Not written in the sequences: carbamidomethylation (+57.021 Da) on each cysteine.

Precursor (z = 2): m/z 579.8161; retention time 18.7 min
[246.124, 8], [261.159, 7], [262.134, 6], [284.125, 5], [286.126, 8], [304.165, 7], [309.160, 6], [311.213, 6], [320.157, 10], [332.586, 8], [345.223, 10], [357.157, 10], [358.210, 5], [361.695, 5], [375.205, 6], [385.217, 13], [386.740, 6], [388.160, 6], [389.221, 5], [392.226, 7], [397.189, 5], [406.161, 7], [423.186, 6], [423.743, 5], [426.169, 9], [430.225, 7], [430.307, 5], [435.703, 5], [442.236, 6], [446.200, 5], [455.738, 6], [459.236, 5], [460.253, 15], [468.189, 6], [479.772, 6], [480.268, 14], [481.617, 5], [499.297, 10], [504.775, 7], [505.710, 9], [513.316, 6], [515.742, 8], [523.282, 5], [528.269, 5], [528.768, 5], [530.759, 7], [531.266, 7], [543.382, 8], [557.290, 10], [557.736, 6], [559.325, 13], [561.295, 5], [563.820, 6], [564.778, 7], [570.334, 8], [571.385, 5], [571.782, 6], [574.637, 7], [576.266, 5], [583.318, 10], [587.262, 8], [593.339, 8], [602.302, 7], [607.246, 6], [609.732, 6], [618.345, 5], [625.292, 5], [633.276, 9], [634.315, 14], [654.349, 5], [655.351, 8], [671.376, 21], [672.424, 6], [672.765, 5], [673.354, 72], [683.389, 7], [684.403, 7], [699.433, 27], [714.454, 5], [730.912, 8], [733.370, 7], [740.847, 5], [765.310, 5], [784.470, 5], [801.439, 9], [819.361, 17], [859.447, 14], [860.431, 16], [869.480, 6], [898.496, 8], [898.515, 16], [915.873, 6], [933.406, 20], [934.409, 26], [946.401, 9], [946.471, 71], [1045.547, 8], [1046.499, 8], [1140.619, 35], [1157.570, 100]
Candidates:
* LVSWNVN(+0.98)GLR	confident, 98%
PTMs: deamidation on N7
Elemental formula: C52H83N15O15
Calculated mass: 1157.6193 Da
Matched intensity: 21%
Cleavages seen: 7 of 9
Protein: Exodeoxyribonuclease III Xth (Amuc_0958, B2UQQ5)
Residues: 3-12
Measured neutral mass: 1157.618 Da
Residues the ladder does not order: G8-R10
Ion assignments: 673.354 -> y(6) | 946.471 -> y(8) | 460.253 -> y(4) | 859.447 -> y(7) | 559.325 -> y(5) | 345.223 -> y(3) | 1045.547 -> y(9) | 430.225 -> y(7)++ | 388.160 -> internal-SWN | 523.282 -> y(9)++

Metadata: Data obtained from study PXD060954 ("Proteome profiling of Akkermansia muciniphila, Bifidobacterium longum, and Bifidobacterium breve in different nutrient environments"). Material from Akkermansia muciniphila ATCC BAA-835 was analysed. The sample: strain: ATCC BAA-835; treatment: monoculture; medium: BHI base medium; material: cell pellet; time: 24 h. Digestion protease: trypsin. Data acquired on timsTOF Pro.